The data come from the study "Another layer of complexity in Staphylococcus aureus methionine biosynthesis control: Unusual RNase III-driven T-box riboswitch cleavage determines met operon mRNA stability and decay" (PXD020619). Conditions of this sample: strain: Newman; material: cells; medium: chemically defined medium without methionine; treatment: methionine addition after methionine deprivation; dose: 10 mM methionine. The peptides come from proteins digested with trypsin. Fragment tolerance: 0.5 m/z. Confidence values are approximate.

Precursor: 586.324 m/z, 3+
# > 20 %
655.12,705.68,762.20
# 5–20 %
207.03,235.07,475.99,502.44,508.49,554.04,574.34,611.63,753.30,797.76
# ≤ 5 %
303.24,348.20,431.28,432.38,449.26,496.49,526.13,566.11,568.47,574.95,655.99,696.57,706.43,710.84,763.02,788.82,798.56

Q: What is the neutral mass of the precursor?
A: Subtract 1.00728 from the m/z and multiply the result by 3: 1755.950 Da.

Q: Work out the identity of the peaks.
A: 475.99: y9 2+ | 554.04: y11 2+ +GV | 611.63: y12 2+ +D | 655.12: y13 2+ +S | 705.68: y14 2+ +T | 762.20: y15 2+ +L | 797.76: y16 2+ +A | 235.07: b2 +YA | 348.20: b3 +L | 449.26: b4 +T | 574.34: b11 2+ | 502.44: y15-H2O 3+ | 207.03: a2 | 753.30: y15-H2O 2+ or y15-NH3 2+

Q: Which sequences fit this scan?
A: {"YALTSDGVSPRPIPGVK": 0.99}

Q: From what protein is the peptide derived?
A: Pyruvate flavodoxin ferredoxin oxidoreductase, alpha subunit (porA, A0A0H3K8F3), residues 407 to 423.

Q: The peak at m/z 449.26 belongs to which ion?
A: For m/z 449.26, the assignment is b4: the first 4 residues (YALT), charge 1+.